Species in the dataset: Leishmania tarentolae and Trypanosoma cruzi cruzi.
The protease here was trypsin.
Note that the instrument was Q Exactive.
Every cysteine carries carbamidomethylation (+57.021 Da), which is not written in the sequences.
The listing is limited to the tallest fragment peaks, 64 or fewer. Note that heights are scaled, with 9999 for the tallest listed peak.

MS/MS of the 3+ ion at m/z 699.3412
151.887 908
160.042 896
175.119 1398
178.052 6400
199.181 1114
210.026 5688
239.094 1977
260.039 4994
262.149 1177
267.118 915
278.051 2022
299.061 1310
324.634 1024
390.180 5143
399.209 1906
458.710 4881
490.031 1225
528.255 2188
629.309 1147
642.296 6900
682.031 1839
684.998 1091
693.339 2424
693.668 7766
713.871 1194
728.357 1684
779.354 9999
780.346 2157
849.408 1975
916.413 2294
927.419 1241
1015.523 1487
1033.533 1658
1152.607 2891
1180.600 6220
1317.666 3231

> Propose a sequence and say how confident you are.
LLAREEGYTFHHNEHSR, very strong, 99%

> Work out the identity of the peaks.
175.119 (y1) | 199.181 (a2) | 262.149 (y2) | 390.180 (y6^2) | 399.209 (y3) | 458.710 (y7^2) | 528.255 (y4) | 642.296 (y5) | 693.339 (precursor-H2O^3) | 693.668 (precursor-NH3^3) | 779.354 (y6) | 849.408 (b14^2) | 916.413 (y7) | 1015.523 (b9-H2O) | 1033.533 (b9) | 1152.607 (a10) | 1180.600 (b10) | 1317.666 (b11)